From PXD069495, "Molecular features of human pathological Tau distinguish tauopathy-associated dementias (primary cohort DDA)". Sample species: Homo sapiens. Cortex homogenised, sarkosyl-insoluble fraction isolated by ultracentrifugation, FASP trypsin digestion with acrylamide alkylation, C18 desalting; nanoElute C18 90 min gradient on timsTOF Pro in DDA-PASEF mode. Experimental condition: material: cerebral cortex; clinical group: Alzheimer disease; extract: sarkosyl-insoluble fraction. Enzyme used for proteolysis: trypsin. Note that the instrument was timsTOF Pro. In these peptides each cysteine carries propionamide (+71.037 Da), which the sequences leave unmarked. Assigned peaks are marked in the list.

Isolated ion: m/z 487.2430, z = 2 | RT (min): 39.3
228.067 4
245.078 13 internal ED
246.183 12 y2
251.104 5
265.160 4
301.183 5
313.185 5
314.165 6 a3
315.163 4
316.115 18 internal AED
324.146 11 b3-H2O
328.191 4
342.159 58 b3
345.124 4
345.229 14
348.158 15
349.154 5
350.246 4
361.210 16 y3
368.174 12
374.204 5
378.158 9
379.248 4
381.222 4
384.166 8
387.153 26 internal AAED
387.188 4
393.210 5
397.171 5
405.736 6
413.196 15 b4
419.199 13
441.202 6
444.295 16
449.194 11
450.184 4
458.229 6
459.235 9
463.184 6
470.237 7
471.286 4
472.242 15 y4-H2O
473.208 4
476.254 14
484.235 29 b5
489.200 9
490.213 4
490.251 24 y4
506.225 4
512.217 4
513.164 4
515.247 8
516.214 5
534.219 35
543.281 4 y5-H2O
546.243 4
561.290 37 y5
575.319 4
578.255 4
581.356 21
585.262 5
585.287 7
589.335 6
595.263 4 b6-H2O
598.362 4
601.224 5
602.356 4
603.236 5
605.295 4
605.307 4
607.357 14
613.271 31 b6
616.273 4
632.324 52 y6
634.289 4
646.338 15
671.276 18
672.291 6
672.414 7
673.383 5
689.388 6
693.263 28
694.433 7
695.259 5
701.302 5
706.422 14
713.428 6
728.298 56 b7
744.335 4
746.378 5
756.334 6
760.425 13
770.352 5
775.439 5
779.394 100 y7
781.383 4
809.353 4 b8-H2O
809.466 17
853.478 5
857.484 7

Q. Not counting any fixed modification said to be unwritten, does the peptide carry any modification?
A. None to report.

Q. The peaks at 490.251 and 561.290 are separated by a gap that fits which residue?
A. The separation is 71.039, consistent with alanine (A) at residue mass 71.037.

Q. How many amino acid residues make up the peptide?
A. 9 residues.

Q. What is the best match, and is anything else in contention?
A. GHFAAEDVK
Chance of being right: 99%

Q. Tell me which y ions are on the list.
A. y2, y3, y4, y5, y6 and y7.

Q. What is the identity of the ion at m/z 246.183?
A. The identity of the m/z 246.183 peak is y2: the last 2 residues (VK), charge 1+.